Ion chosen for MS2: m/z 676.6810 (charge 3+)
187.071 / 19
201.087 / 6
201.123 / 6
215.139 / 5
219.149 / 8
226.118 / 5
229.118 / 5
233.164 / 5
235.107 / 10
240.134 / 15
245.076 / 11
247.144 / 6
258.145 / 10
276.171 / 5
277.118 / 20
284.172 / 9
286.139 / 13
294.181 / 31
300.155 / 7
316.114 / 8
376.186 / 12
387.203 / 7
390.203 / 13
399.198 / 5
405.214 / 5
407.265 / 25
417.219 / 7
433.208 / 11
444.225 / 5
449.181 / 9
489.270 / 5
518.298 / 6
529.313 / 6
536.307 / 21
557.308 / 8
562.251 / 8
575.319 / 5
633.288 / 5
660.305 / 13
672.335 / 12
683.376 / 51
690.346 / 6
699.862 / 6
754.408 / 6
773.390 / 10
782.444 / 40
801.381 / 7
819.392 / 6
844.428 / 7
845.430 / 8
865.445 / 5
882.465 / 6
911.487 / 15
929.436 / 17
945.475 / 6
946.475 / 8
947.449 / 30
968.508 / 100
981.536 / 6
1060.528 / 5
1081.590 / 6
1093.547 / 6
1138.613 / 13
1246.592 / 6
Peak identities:
294.181  y2
407.265  y3
536.307  y4
683.376  y5
782.444  y6
911.487  y7
968.508  y8
1081.590  y9
1138.613  y10
258.145  b2
405.214  b3
575.319  b5
690.346  b6
819.392  b7
947.449  b9
1060.528  b10
1246.592  b12
276.171  y2-H2O
518.298  y4-H2O
240.134  b2-H2O
387.203  b3-H2O
444.225  b4-H2O
557.308  b5-H2O
672.335  b6-H2O
801.381  b7-H2O
929.436  b9-H2O
187.071  internal GE
201.087  internal EA
201.123  internal ID-CO
219.149  internal VF-CO
229.118  internal ID
245.076  internal DE
247.144  internal VF
277.118  internal FE
286.139  internal GID
300.155  internal LGE
316.114  internal DEA
376.186  internal EVF
390.203  internal FEL
433.208  internal FGID
489.270  internal VFEL
Ranked matches:
1. EKFGIDEAGLGEVFELFK 99%
Chemical formula: C95H142N20O29; Calculated mass: 2027.0252 Da; Precursor mass error: -2.0 ppm; Explained intensity: 79%; Cleavages seen: 14 of 17; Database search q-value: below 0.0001; Source protein: Diaminopimelate decarboxylase (lysA, Q8KCP2); Position in protein: 172-189; Order not fixed by the main ion series: E1-K2, G4-I5, F17-K18

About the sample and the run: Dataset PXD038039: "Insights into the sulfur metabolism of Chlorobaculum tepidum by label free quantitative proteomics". The sample was prepared from Chlorobaculum tepidum TLS. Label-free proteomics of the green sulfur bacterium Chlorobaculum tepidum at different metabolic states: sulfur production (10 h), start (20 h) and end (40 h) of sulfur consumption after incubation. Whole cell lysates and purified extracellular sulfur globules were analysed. Experimental condition: material: whole cell lysate; time: 40 hours post incubation. Digestion was done with trypsin. The technique used to fragment the peptides was HCD.